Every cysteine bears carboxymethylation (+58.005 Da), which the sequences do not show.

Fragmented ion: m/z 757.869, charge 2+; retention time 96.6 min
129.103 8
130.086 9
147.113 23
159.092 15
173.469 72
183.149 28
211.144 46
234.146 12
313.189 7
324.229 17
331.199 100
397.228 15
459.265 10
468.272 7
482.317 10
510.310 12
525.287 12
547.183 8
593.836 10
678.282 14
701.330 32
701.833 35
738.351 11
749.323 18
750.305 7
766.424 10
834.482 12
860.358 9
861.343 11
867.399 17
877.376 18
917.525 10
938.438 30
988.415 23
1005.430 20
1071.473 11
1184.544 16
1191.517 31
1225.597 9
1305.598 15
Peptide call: LPLWQQACADPSK
P(correct): 0.99
Modified residues: only the fixed ones
Chemical formula: C67H103N17O21S
Calculated monoisotopic mass: 1513.7235 Da
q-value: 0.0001
From protein: BAR/IMD domain-containing adapter protein 2 (BAIAP2, Q9UQB8)
Protein positions: 223-235
Observed mass: 1513.723 Da
Residues whose order the peaks leave open: C8-D10
Fragment ions:
129.103	y(1)-H2O
130.086	y(1)-NH3
147.113	y(1)
159.092	Imm-W
183.149	a(2)
211.144	b(2)
234.146	y(2)
313.189	y(3)-H2O
324.229	b(3)
331.199	y(3)
397.228	int PLW
482.317	a(4)
510.310	b(4)
525.287	int PLWQ
678.282	y(6)
701.330	y(12)^2+
701.833	y(12)^2+ M+1
749.323	y(7)
766.424	b(6)
860.358	y(8)-NH3
877.376	y(8)
988.415	y(9)-NH3
1005.430	y(9)
1184.544	b(10)
1191.517	y(10)

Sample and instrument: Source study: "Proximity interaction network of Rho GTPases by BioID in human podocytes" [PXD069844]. The sample analysed here came from Homo sapiens. Protease: trypsin. Measured on Orbitrap Fusion.